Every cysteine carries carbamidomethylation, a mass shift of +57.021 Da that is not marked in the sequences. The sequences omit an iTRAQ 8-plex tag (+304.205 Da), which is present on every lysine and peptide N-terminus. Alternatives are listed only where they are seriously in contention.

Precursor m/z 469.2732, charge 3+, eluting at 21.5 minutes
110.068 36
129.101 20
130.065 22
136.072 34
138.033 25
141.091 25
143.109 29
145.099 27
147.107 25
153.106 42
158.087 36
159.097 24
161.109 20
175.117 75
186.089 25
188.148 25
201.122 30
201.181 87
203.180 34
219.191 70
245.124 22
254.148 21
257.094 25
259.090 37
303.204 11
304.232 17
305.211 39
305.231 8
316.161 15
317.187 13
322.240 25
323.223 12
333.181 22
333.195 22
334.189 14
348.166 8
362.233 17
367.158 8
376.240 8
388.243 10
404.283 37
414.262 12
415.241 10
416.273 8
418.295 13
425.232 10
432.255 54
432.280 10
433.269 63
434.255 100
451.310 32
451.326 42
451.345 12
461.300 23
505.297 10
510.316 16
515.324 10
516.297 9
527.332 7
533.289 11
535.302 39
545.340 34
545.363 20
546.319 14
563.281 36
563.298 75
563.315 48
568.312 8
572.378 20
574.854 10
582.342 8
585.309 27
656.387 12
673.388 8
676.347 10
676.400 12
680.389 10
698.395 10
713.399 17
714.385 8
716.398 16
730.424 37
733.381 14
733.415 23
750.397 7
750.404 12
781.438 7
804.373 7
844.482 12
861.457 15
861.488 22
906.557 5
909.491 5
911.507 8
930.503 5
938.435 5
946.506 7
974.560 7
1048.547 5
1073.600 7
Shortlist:
1. EELGQLVASR, 0.99
PTMs: only the fixed ones
Calculated mass: 1404.7879 Da
Mass error: +7.0 ppm
Cleavages seen: 8 of 9
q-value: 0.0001
Precursor neutral mass: 1404.798 Da
Order not fixed by the main ion series: A8-S9
Peaks accounted for:
m/z 175.117: y1
m/z 245.124: y2-NH3
m/z 305.211: cleaved tag
m/z 316.161: y3-NH3
m/z 432.255: y4
m/z 434.255: b1
m/z 527.332: y5-H2O
m/z 535.302: a2
m/z 545.340: y5
m/z 563.298: b2
m/z 673.388: y6
m/z 713.399: y7-NH3
m/z 730.424: y7
m/z 733.415: b4
m/z 861.457: b5
m/z 974.560: b6
m/z 1073.600: b7

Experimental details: Species: Arachis hypogaea. The sample: run type: fraction series; material: shell; extract: high-pH reversed-phase peptide fraction; itraq channels: mixed treatment conditions. Digestion protease: trypsin. The spectra were recorded on TripleTOF 5600.